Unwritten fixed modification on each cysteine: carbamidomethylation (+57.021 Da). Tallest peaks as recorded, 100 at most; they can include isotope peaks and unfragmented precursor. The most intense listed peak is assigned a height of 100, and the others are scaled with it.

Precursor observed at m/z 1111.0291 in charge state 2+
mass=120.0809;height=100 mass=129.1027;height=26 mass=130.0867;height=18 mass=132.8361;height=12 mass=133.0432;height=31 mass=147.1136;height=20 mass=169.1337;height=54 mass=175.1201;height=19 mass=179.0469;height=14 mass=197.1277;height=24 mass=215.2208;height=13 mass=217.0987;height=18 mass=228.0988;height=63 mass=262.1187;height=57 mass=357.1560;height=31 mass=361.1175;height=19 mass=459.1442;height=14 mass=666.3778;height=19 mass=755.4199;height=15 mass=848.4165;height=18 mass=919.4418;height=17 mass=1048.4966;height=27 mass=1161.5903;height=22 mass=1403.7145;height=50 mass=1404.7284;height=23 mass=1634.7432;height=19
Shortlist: {"FNEPVCAELLEACVAELEK": "90%"}
Elemental formula: C96H153N23O33S2; Monoisotopic mass: 2220.0443 Da; Error: -0.3 ppm; Cleavages seen: 7 of 18
Matched peaks:
- 147.1136: y1 +K
- 848.4165: y7
- 919.4418: y8 +A
- 1048.4966: y9 +E
- 1161.5903: y10 +L
- 1403.7145: y12 +EL
- 262.1187: b2 +FN
- 129.1027: y1-H2O
- 130.0867: y1-NH3
- 169.1337: internal-PV-CO
- 197.1277: internal-PV
- 361.1175: internal-CAE
- 120.0809: immonium F
- 133.0432: immonium C(cam)
- 1404.7284: y12 M+1

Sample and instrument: Material from Cupriavidus necator H16 was analysed. Sample details: strain: Re2058/pCB113 (derived from H16); material: promoter pull-down eluate from crude protein extract; medium: mineral salts medium with canola oil and urea; treatment: promoter DNA pull-down. The digest was prepared with trypsin. The instrument used was Q Exactive HF. Fragments with a clear isotope pattern were recalculated as singly charged ions.